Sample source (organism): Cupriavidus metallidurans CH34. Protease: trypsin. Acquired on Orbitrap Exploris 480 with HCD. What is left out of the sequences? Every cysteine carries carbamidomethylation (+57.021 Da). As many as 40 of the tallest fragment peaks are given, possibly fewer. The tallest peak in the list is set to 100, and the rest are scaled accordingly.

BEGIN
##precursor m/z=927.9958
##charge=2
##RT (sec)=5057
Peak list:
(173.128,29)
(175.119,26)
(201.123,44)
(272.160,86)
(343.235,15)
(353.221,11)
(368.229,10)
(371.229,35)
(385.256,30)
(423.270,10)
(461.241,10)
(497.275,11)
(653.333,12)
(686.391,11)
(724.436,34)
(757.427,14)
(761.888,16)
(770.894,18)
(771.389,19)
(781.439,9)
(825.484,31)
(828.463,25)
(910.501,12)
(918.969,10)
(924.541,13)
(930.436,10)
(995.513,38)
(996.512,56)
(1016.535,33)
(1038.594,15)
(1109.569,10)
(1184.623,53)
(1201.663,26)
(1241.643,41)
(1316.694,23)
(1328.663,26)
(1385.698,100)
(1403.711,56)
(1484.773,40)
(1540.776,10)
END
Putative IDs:
- TVAVVGSGPAGMAAAQQLAR, probability 99%
PTMs: none
Bond coverage: 12 of 19
Protein: Glutamate synthase, 4Fe-4S protein, small subunit (gltD, Q1LI92)
Position in protein: 145-164
Species: Cupriavidus metallidurans
Fragment matches: {"175.119": "y1", "686.391": "y6", "757.427": "y7", "828.463": "y8", "1016.535": "y10", "1184.623": "y12", "1241.643": "y13", "1328.663": "y14", "1385.698": "y15", "1484.773": "y16", "201.123": "b2", "272.160": "b3", "371.229": "b4", "353.221": "b4-H2O", "173.128": "a2", "343.235": "a4"}